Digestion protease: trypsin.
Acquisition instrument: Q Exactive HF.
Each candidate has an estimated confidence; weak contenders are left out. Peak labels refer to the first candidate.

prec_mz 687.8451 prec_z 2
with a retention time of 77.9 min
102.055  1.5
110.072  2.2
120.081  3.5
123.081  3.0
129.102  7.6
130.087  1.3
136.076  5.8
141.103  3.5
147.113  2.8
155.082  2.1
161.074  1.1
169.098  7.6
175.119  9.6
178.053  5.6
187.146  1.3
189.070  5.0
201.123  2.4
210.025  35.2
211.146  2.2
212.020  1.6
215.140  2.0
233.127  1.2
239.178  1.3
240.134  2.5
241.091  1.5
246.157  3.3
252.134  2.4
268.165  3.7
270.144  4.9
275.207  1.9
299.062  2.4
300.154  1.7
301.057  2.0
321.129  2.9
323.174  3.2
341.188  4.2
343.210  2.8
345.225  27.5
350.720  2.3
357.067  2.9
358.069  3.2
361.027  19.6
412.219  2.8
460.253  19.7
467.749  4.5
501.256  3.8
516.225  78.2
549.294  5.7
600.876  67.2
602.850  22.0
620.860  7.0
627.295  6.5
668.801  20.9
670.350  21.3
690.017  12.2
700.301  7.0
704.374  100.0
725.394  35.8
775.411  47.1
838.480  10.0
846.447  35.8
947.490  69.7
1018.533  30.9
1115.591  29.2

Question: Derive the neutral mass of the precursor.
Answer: 1373.676 Da, found by subtracting 1.00728 from the m/z and multiplying the difference by 2.

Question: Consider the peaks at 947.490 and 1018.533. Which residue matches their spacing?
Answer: The gap amounts to 71.043; the matching residue is alanine (A) at residue mass 71.037.

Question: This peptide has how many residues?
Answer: The peptide is 14 residues long.

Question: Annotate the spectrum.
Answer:
175.12 y1+ +R
345.23 y3+ +GL
460.25 y4+ +N[+0.9840]
704.37 y6+ +PF
775.41 y7+ +A
846.45 y8+ +A
947.49 y9+ +T
1018.53 y10+ +A
1115.59 y11+ +P
189.07 b2+ +GM
501.26 y10-NH3++
549.29 y11-H2O++
161.07 a2+
141.10 AP-CO internal
169.10 AP internal
240.13 APA internal
252.13 PAT-H2O internal
270.14 PAT internal
412.22 PATAA internal
120.08 imm F

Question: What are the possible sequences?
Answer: GMAPATAAPFN[+0.9840]GLR (prob. 0.99)

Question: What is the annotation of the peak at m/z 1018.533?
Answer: The peak at m/z 1018.533 is assigned to y10+, which represents the last 10 residues (ATAAPFNGLR), charge 1+.